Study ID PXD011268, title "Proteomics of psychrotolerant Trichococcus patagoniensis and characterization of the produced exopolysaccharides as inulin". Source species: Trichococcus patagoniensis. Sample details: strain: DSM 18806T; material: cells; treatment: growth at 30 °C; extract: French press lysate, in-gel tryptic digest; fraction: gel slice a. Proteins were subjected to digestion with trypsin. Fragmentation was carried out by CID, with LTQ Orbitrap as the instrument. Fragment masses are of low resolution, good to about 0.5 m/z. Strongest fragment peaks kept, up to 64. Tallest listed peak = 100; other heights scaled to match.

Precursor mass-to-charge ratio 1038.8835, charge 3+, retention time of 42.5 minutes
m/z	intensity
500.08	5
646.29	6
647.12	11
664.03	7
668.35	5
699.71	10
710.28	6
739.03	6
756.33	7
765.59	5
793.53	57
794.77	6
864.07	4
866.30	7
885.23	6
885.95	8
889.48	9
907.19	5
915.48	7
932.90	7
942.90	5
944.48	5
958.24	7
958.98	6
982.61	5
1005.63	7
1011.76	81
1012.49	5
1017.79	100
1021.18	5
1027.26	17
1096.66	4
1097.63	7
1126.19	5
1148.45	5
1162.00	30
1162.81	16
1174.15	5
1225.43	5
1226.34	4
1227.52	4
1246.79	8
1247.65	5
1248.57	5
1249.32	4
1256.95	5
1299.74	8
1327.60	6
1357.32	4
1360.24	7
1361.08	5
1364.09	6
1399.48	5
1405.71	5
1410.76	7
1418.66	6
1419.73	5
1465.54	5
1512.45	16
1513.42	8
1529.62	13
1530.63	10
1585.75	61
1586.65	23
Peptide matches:
* QLM(+15.99)QFKPNVQDAIPIEEVESAESIVKR - 90%
Modified residues: oxidation on M3; Calculated monoisotopic mass: 3113.6067 Da; Mass error: +7.0 ppm; Explained intensity: 37%; Backbone bonds with an ion: 7 of 26; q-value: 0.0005; Species: Trichococcus patagoniensis; Measured neutral mass: 3113.629 Da; Residues the ladder does not order: Q1-Q4, F5-K6, P7-Q10, A12-I13, P14-E16, E17-I24, V25-R27
Matched peaks:
- 1246.79: y11
- 1585.75: y14
- 793.53: y14^2+
- 885.95: y16^2+
- 942.90: y17^2+
- 1162.00: y21^2+
- 1299.74: y23^2+
- 1529.62: b13
- 765.59: b13^2+
- 1357.32: b24^2+
- 646.29: b5-H2O
- 647.12: b5-NH3
- 1327.60: b11-H2O
- 889.48: y8 or b7
- 1247.65: y11 iso1
- 1530.63: b13 iso1
- 1586.65: y14 iso1